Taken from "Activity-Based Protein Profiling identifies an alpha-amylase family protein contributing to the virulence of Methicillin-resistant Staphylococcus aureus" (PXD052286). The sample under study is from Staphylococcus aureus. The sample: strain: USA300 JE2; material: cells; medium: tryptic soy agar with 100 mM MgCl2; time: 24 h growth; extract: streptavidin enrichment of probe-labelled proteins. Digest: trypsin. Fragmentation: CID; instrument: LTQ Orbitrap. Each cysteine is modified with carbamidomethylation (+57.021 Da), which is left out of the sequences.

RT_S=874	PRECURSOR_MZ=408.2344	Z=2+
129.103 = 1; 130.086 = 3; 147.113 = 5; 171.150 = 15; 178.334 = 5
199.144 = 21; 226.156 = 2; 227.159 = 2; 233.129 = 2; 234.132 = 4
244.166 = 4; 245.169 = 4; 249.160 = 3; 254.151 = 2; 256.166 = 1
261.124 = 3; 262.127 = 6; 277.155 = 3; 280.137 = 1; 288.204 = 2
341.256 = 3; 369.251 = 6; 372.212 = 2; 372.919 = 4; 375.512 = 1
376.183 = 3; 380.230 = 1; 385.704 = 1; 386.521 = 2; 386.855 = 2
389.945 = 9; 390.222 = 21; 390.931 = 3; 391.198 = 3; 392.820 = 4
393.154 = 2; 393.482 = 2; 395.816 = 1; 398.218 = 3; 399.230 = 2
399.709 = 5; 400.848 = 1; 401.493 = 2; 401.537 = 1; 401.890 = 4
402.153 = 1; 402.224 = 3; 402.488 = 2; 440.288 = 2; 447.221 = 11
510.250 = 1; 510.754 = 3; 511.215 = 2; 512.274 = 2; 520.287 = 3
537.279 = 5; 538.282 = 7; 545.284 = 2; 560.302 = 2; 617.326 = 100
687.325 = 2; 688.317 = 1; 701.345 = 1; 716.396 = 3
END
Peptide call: VVGIAGGDK [99%]
Explained intensity: 54% | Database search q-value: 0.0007 | Order taken from the database: G6-D8
Peak assignments: 617.326: y7; 199.144: b2; 171.150: a2; 447.221: y5; 369.251: b4; 147.113: y1; 376.183: y4; 341.256: a4; 130.086: y1-NH3; 716.396: y8; 440.288: b5; 560.302: y6; 399.230: precursor-H2O++; 256.166: b3; 129.103: y1-H2O